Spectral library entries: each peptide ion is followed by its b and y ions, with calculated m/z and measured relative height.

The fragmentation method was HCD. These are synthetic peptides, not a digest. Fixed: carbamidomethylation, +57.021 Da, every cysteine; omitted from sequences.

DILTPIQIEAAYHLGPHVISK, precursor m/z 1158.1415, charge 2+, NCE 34
147.113/17 y1, 229.118/100 b2, 234.145/11 y2, 342.202/43 b3, 347.229/8 y3
443.250/14 b4, 446.297/10 y4, 680.409/13 y6, 737.430/34 y7, 850.515/19 y8
937.020/17 y17²⁺, 987.573/41 y9, 1150.637/26 y10, 1221.674/14 y11, 1292.711/23 y12
1421.754/36 y13, 1534.838/27 y14, 1873.033/26 y17

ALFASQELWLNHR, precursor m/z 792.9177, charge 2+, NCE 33
175.119/66 y1, 185.128/58 b2, 312.178/35 y2, 332.197/74 b3, 403.234/12 b4
426.221/52 y3, 539.305/58 y4, 591.804/17 y9²⁺, 627.323/15 y10²⁺, 725.384/75 y5
747.367/9 b7, 838.468/51 y6, 967.511/68 y7, 1095.569/43 y8, 1182.601/100 y9
1253.639/60 y10, 1400.707/29 y11

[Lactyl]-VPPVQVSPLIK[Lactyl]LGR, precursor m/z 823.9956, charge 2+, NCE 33
172.097/1 b1, 175.119/3 y1, 232.140/2 y2, 269.150/3 b2, 345.224/2 y3
366.202/1 b3, 434.784/1 y7²⁺, 465.271/1 b4, 478.300/1 y8²⁺, 545.341/4 y4
591.864/1 y10²⁺, 641.398/1 y11²⁺, 658.425/2 y5, 689.924/4 y12²⁺, 692.398/1 b6
738.451/100 y13²⁺, 771.509/1 y6, 868.561/19 y7, 955.594/33 y8, 1054.662/19 y9
1182.720/18 y10, 1281.789/9 y11, 1378.842/17 y12, 1475.894/1 y13